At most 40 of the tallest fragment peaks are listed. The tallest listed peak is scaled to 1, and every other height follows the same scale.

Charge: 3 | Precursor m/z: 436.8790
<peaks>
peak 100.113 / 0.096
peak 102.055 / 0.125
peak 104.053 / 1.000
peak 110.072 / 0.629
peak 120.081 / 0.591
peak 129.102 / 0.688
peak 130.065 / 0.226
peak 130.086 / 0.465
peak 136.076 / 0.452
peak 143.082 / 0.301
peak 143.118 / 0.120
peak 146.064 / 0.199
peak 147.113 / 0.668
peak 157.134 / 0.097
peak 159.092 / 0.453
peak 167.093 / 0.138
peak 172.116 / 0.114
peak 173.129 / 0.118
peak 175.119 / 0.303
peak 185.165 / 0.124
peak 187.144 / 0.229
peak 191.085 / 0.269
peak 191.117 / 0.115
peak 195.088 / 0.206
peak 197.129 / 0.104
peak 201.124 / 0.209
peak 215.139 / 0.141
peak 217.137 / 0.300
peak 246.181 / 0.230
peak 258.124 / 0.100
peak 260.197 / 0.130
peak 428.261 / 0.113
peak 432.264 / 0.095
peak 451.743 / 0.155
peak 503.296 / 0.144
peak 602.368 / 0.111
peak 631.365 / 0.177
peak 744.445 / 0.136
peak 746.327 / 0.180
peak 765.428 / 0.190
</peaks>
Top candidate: MSMGHYVAWVK, probability 0.99
PTMs: none; Share of listed intensity explained: 59%; Cleavages seen: 7 of 10; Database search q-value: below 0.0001; Precursor neutral mass: 1307.615 Da
Labelled peaks: 104.053 imm M, 129.102 y1-H2O, 147.113 y1, 110.072 imm H, 130.086 y1-NH3, 159.092 imm W, 136.076 imm Y, 191.085 a2, 246.181 y2, 195.088 int GH, 765.428 y6, 451.743 y7^2+, 503.296 y4, 167.093 int GH-CO, 602.368 y5, 258.124 int AW, 432.264 y3

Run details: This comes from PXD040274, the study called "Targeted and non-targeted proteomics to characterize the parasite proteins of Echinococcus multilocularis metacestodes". The sample was taken from Echinococcus multilocularis. Sample details: material: metacestode vesicle tissue; method: nanoLC C18, Q Exactive, data-dependent label-free. Cleavage enzyme: trypsin. Fragmentation | HCD.